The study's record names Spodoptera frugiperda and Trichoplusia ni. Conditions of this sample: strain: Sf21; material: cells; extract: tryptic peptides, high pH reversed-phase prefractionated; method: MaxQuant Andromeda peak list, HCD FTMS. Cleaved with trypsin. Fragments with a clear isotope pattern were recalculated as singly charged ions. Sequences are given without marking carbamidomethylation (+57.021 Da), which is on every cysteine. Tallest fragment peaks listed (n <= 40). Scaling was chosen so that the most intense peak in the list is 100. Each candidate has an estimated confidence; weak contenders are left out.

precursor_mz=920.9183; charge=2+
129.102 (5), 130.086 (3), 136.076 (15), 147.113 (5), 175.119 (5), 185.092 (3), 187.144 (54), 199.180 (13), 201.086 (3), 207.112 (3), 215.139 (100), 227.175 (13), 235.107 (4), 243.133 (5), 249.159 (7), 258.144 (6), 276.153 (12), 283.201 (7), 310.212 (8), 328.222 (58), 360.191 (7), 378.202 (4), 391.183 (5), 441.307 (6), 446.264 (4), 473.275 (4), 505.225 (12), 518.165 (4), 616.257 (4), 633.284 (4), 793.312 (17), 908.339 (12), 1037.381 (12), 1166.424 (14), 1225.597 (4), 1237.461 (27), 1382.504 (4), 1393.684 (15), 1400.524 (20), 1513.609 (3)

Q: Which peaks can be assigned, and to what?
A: 129.102 is y1-H2O | 130.086 is y1-NH3 | 136.076 is immonium Y | 147.113 is y1 | 187.144 is a2 | 199.180 is LL-CO internal | 201.086 is AE internal | 207.112 is YA-CO internal | 215.139 is b2 | 227.175 is LL internal | 235.107 is YA internal | 258.144 is y2-H2O | 276.153 is y2 | 310.212 is b3-H2O | 328.222 is b3 | 391.183 is y3 | 441.307 is b4 | 505.225 is y4 | 518.165 is DCQN internal | 616.257 is y5-NH3 | 633.284 is y5 | 793.312 is y6 | 908.339 is y7 | 1037.381 is y8 | 1166.424 is y9 | 1237.461 is y10 | 1382.504 is y11-H2O | 1400.524 is y11 | 1513.609 is y12

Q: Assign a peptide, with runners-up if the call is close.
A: TLLLYAEEDCQNDEK
Est. probability: 0.99

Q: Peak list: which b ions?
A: b2, b3 and b4.

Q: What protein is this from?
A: SFRICE_003790 (SFRICE_003790, A0A2H1VIS5, Spodoptera frugiperda), residues 2204 to 2218 (other genes whose proteins hold it: 1).

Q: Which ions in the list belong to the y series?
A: y1, y2, y3, y4, y5, y6, y7, y8, y9, y10, y11 and y12.

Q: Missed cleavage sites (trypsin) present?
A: None present.